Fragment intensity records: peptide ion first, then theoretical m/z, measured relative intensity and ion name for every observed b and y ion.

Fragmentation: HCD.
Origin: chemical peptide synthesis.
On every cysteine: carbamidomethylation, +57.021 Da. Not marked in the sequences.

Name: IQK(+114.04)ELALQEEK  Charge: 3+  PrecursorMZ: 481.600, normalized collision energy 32
[
147.113 (420) y1
242.150 (500) b2
276.155 (340) y2
307.169 (40) b4 2+
323.674 (90) y5 2+
405.198 (380) y3
484.288 (100) b3
533.257 (599) y4
601.325 (60) y9 2+
613.330 (170) b4
646.341 (999) y5
717.378 (809) y6
726.414 (110) b5
797.452 (290) b6
830.462 (210) y7
959.504 (120) y8
]

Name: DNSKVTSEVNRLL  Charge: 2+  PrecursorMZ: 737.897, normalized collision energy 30
[
132.102 (60) y1
230.077 (180) b2
245.186 (20) y2
317.109 (130) b3
401.287 (40) y3
445.204 (90) b4
515.330 (140) y4
544.273 (390) b5
579.846 (160) y10 2+
614.398 (130) y5
615.807 (120) b11 2+
623.362 (150) y11 2+
645.320 (80) b6
672.349 (150) b12 2+
680.383 (150) y12 2+
743.441 (90) y6
830.473 (340) y7
931.521 (999) y8
1030.589 (639) y9
1158.684 (60) y10
1245.716 (40) y11
1343.691 (30) b12
]

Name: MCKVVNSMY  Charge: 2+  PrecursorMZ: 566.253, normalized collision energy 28
[
182.081 (999) y1
292.078 (270) b2
313.122 (280) y2
366.680 (20) b6 2+
400.154 (50) y3
410.196 (280) b7 2+
475.716 (130) b8 2+
514.197 (50) y4
519.242 (210) b4
613.265 (30) y5
618.310 (270) b5
732.353 (140) b6
819.385 (500) b7
840.428 (280) y7
950.426 (270) b8
1000.459 (240) y8
]

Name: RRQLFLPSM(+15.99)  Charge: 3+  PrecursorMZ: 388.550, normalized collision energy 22
[
166.053 (320) y1
253.085 (50) y2
350.138 (50) y3
351.214 (80) b5 2+
407.756 (789) b6 2+
456.282 (160) b7 2+
499.798 (999) b8 2+
]

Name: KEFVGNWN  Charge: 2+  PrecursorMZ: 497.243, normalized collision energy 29
[
133.061 (999) y1
258.145 (190) b2
319.140 (420) y2
405.213 (190) b3
431.216 (30) b7 2+
433.183 (20) y3
490.204 (80) y4
504.282 (500) b4
561.303 (80) b5
589.273 (50) y5
675.346 (410) b6
736.341 (20) y6
861.425 (310) b7
]

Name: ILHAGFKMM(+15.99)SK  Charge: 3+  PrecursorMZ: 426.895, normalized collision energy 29
[
147.113 (120) y1
227.175 (80) b2
234.145 (100) y2
256.614 (20) y4 2+
320.661 (10) y5 2+
364.234 (110) b3
381.180 (100) y3
422.706 (90) y7 2+
458.225 (190) y8 2+
492.293 (40) b5
512.221 (220) y4
526.754 (999) y9 2+
583.296 (390) y10 2+
639.361 (40) b6
640.316 (70) y5
844.406 (220) y7
915.443 (340) y8
]